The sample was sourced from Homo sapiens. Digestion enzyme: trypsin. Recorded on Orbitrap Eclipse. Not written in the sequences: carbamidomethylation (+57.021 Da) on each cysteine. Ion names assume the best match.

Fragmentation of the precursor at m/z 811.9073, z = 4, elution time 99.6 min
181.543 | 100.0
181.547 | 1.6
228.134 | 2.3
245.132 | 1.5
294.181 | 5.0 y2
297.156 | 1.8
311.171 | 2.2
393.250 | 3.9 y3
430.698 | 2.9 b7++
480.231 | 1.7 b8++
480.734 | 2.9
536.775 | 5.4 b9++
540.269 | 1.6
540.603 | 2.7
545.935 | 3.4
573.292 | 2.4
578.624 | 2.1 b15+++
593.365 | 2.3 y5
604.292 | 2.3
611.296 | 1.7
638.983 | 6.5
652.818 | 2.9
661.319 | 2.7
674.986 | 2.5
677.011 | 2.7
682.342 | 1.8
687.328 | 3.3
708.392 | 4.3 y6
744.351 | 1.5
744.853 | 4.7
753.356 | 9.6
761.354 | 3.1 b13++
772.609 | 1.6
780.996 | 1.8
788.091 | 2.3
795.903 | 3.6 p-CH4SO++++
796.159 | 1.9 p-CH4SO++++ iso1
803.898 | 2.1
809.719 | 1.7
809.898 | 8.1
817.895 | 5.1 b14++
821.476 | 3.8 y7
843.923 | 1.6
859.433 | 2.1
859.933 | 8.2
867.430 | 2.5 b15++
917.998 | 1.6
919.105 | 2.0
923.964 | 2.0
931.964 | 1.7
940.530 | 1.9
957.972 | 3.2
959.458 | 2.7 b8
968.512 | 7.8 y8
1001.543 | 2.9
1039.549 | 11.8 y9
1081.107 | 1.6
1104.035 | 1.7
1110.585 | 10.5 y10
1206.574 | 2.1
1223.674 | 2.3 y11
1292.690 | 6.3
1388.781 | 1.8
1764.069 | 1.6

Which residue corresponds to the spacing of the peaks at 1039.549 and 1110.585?
With a residue mass of 71.037, alanine (A) matches the gap of 71.036.

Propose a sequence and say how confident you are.
* HLEEHVDVLM(+15.99)TSNIVQCLAAM(+15.99)LDTVVFK | confident, 99%

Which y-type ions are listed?
y2, y3, y5, y6, y7, y8, y9, y10 and y11.